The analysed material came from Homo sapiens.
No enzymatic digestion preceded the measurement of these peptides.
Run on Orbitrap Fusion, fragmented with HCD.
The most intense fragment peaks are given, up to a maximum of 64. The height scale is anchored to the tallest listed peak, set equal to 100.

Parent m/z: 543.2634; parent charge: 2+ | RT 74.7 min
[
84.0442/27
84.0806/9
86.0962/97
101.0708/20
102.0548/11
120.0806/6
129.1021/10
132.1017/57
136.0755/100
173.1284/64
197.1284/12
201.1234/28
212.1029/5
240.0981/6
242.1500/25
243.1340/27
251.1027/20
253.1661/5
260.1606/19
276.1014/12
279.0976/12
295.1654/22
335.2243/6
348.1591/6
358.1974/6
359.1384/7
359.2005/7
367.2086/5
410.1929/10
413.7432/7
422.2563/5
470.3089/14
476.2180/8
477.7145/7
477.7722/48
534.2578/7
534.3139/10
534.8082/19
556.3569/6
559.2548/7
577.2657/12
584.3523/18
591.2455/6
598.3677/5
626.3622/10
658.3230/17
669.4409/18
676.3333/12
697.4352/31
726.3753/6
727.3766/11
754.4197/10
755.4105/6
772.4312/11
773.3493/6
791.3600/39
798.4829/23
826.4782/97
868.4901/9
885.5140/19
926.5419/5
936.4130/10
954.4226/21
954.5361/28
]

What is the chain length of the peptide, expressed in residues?
The peptide has 9 residues.

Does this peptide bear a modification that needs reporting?
Yes, namely oxidation on M3.

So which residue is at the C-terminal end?
It is leucine or isoleucine (L/I).

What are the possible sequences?
SLM(ox)QTVDYL - 99%

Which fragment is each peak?
84.0442 is Imm-Q-NH3, 86.0962 is Imm-L/I, 101.0708 is Imm-Q, 132.1017 is y1, 136.0755 is Imm-Y, 173.1284 is a2, 201.1234 is b2, 251.1027 is DY-CO internal, 276.1014 is M(ox)Q internal, 279.0976 is DY internal, 295.1654 is y2, 348.1591 is b3, 410.1929 is y3, 476.2180 is b4, 534.2578 is parent-H2O++, 559.2548 is b5-H2O, 577.2657 is b5, 658.3230 is b6-H2O, 676.3333 is b6, 773.3493 is b7-H2O, 791.3600 is b7, 936.4130 is b8-H2O, 954.4226 is b8
Apparently also in the isolation window: SLIRNLEQL/2 at m/z 543.32, with 260.1606 is y2, 470.3089 is b4, 584.3523 is b5, 697.4352 is b6, 772.4312 is y6, 826.4782 is b7, 885.5140 is y7, 954.5361 is b8